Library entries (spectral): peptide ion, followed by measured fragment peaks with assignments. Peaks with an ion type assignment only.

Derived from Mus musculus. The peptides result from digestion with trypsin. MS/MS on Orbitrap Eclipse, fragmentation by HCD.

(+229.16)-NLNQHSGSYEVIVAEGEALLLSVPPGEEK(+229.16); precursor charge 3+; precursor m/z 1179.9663
m/z 110.071 I 24.6 imm. H
m/z 136.076 I 8.6 imm. Y
m/z 230.170 I 82.8 intact tag
m/z 376.275 I 51.5 y1+
m/z 462.248 I 9.1 b6++
m/z 505.318 I 14.2 y2+
m/z 525.269 I 16.0 b8-H2O++
m/z 534.275 I 14.3 b8++
m/z 571.339 I 10.5 b3+
m/z 606.800 I 10.1 b9-H2O++
m/z 607.301 I 14.9 b9-H2O++ isotope
m/z 615.806 I 10.2 b9++
m/z 616.308 I 12.3 b9++ isotope
m/z 671.820 I 9.4 b10-NH3++
m/z 680.327 I 76.7 b10++
m/z 680.829 I 100.0 b10++ isotope
m/z 691.383 I 14.5 y4+
m/z 699.397 I 22.7 b4+
m/z 729.862 I 53.3 b11++
m/z 730.363 I 71.6 b11++ isotope
m/z 786.402 I 15.7 b12++
m/z 788.434 I 47.5 y5+
m/z 836.451 I 19.4 b5+
m/z 885.486 I 72.6 y6+
m/z 1359.643 I 10.0 b10+
Posterior probability: 0.99